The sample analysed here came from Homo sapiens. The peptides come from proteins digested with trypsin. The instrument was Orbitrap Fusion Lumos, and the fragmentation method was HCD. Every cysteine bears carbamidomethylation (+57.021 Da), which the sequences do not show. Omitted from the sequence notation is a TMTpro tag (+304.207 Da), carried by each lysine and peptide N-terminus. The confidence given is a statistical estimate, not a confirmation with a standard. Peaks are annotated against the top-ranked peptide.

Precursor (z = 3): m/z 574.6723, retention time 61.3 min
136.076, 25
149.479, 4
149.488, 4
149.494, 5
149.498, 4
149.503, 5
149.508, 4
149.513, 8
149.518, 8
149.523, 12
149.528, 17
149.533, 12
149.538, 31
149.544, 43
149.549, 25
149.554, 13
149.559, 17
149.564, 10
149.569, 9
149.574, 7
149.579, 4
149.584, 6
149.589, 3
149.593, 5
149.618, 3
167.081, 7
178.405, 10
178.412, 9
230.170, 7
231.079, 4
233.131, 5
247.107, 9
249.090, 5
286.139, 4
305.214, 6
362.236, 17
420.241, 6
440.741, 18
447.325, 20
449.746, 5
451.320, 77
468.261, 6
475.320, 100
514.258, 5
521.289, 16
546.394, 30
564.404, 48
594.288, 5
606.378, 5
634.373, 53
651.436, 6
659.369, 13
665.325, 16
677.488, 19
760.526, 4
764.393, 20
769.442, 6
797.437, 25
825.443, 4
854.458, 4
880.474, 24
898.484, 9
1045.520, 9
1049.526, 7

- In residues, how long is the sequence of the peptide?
  The peptide is 9 residues long.

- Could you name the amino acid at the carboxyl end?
  K = lysine.

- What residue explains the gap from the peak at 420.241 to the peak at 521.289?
  The step is 101.048; threonine (T) has residue mass 101.048 and matches it.

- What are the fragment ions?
  y(1) 451.320; y(2) 564.404; y(3) 677.488; b(1) 420.241; b(2) 521.289; b(3) 634.373; b(4) 797.437; b(5) 898.484; b(6) 1045.520; y(2)-H2O 546.394; y(4)-CH4SO 760.526; b(5)-H2O 880.474; a(3) 606.378; a(4) 769.442; Imm-Y 136.076; intact tag 305.214

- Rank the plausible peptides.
  DTLYTM(ox)LIK
How sure: almost certain, 99%
Other candidates: none in contention

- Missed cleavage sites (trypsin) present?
  None.

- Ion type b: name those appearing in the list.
  b1, b2, b3, b4, b5 and b6.

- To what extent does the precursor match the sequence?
  The theoretical value, m/z 574.6716, yields a relative error of +1.2 ppm.